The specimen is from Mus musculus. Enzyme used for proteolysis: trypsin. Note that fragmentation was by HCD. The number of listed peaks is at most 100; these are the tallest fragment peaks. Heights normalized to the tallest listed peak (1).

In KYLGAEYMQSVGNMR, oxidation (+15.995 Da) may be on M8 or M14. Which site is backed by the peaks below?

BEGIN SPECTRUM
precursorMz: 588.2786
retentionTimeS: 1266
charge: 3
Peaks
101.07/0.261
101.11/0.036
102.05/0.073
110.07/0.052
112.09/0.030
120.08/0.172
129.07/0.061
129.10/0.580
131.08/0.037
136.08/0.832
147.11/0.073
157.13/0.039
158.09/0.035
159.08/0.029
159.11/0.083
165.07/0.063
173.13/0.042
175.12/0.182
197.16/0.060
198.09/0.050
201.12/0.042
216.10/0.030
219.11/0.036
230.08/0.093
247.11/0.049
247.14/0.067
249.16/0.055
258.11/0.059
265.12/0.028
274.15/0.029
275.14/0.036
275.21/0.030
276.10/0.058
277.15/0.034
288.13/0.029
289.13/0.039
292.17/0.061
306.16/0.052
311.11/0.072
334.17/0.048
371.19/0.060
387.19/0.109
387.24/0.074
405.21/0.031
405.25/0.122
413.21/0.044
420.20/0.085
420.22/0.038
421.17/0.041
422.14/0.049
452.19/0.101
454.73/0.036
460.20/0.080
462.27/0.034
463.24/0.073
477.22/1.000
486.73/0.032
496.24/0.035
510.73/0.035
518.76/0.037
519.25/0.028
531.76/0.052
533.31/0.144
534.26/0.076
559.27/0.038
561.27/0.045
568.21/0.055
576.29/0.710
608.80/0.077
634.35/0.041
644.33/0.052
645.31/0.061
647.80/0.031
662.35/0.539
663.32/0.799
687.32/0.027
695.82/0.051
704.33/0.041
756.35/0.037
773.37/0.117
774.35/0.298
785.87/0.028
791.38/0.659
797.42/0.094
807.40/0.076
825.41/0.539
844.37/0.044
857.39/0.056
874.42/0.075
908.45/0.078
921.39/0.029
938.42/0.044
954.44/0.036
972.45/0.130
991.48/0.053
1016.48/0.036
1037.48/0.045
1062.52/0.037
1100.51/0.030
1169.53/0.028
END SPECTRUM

Site = M8; peptide = KYLGAEYM[Oxidation]QSVGNMR. M8, not M14, is consistent with y4 at 477.22, y5 at 576.29 and y6 at 663.32.

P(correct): 99%
Ions assigned:
- imm Q, 101.07
- a1, 101.11
- imm E, 102.05
- imm R-NH3, 112.09
- int GA, 129.07
- imm Y, 136.08
- y1-NH3, 158.09
- y1, 175.12
- int QS-H2O, 198.09
- int QS, 216.10
- int YL-CO, 249.16
- int GAE, 258.11
- b2-H2O, 274.15
- b2-NH3, 275.14
- int M[Oxidation]Q, 276.10
- int YL, 277.15
- y2-NH3, 289.13
- b2, 292.17
- y2, 306.16
- int YM[Oxidation], 311.11
- int YLG, 334.17
- int LGAE, 371.19
- y7-H2O^2, 387.19
- b3-H2O, 387.24
- int YLGA, 405.21
- b3, 405.25
- b7^2, 413.21
- y3, 420.20
- int GAEY, 421.17
- y4-NH3, 460.20
- b4, 462.27
- y4, 477.22
- b8^2, 486.73
- b5, 533.31
- y5-NH3, 559.27
- int EYM[Oxidation]Q, 568.21
- y5, 576.29
- a6, 634.35
- b6, 662.35
- y6, 663.32
- y7-H2O, 773.37
- y7-NH3, 774.35
- y7, 791.38
- a7, 797.42
- b7-H2O, 807.40
- b7, 825.41
- y8-CH4SO, 874.42
- b8-CH4SO, 908.45
- y8-NH3, 921.39
- y8, 938.42
- b8-H2O, 954.44
- b8, 972.45
- y9-CH4SO, 1037.48
- b9, 1100.51
- b10-H2O, 1169.53